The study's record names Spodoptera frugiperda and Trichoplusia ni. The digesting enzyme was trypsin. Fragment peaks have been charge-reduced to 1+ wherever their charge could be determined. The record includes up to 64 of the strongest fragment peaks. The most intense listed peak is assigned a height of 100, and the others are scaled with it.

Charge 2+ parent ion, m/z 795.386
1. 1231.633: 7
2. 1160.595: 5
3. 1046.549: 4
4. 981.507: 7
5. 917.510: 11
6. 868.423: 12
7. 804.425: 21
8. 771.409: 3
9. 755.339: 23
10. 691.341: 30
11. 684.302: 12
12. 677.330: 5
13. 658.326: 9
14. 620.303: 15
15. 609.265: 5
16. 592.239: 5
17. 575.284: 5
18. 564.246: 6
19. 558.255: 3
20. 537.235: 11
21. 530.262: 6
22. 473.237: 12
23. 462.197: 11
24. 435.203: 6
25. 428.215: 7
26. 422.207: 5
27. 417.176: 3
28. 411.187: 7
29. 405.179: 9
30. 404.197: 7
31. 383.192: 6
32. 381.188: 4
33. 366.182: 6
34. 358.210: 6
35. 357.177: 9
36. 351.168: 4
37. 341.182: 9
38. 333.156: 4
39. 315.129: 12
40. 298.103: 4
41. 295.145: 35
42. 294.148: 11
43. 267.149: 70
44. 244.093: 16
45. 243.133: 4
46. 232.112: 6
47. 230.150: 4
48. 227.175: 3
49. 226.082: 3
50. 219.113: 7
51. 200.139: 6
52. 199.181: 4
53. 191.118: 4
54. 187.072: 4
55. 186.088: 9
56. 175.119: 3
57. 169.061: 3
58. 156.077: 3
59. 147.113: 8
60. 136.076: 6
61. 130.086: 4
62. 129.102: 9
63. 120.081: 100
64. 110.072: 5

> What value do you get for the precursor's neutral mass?
It is 1588.757 Da, since (m/z − 1.00728) × 2 gives that value.

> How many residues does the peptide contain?
13 amino acid residues.

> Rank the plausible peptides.
FFANELIAFDQM[Oxidation]K [high]

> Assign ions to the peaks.
120.081 -> immonium F, 267.149 -> a2, 295.145 -> b2, 691.341 -> y6-CH4SO, 755.339 -> y6, 804.425 -> y7-CH4SO, 244.093 -> internal NE, 620.303 -> y5-CH4SO, 315.129 -> internal ANE, 684.302 -> y5, 473.237 -> y4-CH4SO, 868.423 -> y7, 294.148 -> y2, 537.235 -> y4, 462.197 -> internal FANE, 917.510 -> y8-CH4SO, 129.102 -> y1-H2O, 357.177 -> internal NEL, 186.088 -> internal AN, 405.179 -> y3-NH3, 147.113 -> y1, 404.197 -> y3-H2O, 219.113 -> internal FA, 1231.633 -> y11-CH4SO, 981.507 -> y8, 428.215 -> internal ANEL, 358.210 -> y3-CH4SO, 366.182 -> b3, 422.207 -> y3, 609.265 -> b5, 1160.595 -> y10-CH4SO, 592.239 -> b5-NH3, 333.156 -> internal FAN, 230.150 -> y2-CH4SO, 191.118 -> internal FA-CO, 1046.549 -> y9-CH4SO, 130.086 -> y1-NH3, 199.181 -> internal LI-CO, 243.133 -> internal EL, 226.082 -> internal NE-H2O, 227.175 -> internal LI

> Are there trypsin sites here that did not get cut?
None present.

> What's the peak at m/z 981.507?
Assignment for m/z 981.507: y8, i.e. the last 8 residues (LIAFDQMK), charge 1+.